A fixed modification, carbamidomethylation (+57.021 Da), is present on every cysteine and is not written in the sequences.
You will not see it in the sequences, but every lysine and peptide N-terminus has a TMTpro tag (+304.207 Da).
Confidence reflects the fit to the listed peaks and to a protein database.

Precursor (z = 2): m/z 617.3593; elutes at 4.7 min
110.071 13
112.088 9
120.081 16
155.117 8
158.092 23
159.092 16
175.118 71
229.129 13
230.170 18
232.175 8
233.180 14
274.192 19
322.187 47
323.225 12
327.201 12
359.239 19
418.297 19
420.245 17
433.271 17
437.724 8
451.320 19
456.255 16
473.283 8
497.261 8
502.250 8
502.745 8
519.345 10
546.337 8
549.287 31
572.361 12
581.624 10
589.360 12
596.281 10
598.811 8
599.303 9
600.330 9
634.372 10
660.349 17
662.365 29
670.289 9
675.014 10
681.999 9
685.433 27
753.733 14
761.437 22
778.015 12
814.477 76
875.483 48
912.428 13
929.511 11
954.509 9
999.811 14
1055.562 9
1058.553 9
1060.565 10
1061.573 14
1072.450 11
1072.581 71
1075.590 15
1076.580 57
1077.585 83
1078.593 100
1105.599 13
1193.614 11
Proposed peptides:
* ELDVLQGR 0.60
* EDLVLQGR 0.05
* another sequence or form 0.35
Precursor neutral mass: 1232.704 Da
Annotation (best match): 175.118 y1; 662.365 b3; 158.092 y1-NH3; 761.437 b4; 456.255 y4-NH3; 572.361 y5; 634.372 a3; 519.345 a2; 112.088 R-NH3 immonium; 473.283 y4

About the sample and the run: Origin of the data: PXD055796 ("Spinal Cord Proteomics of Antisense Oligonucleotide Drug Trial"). The biological source of the sample is Homo sapiens. Sample conditions: run type: fraction series; material: spinal cord tissue; extract: high-pH reversed-phase peptide fraction; fraction: 62. Enzymatic digestion was performed using trypsin. Spectra were recorded on Orbitrap Astral using HCD fragmentation.